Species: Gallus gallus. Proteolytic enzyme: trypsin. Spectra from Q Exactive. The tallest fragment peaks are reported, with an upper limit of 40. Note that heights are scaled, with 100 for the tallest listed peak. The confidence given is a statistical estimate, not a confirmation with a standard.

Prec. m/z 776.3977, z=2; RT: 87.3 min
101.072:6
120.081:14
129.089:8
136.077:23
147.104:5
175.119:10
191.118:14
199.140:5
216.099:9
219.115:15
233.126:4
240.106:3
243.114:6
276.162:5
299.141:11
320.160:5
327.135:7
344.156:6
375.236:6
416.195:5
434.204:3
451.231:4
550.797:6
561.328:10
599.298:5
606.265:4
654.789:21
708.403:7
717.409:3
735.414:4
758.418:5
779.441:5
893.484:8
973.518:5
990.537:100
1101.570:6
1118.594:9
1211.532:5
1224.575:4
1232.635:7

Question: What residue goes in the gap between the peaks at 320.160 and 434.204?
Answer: The observed gap, 114.044, agrees with the residue mass of asparagine (N), 114.043.

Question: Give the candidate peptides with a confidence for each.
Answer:
#1 AFTNQPNAFSVVTR	confident, 99%

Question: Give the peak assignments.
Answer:
  175.119 y1
  375.236 y3
  708.403 y6
  779.441 y7
  893.484 y8
  990.537 y9
  1118.594 y10
  1232.635 y11
  219.115 b2
  320.160 b3
  434.204 b4
  973.518 y9-NH3
  1101.570 y10-NH3
  550.797 y10-H2O^2+
  416.195 b4-H2O
  191.118 a2
  216.099 internal-TN
  344.156 internal-TNQ
  101.072 Imm-Q
  120.081 Imm-F

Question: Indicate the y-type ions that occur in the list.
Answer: y1, y3, y6, y7, y8, y9, y10 and y11.

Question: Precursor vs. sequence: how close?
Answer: Expected m/z 776.3993; deviation -2.1 ppm.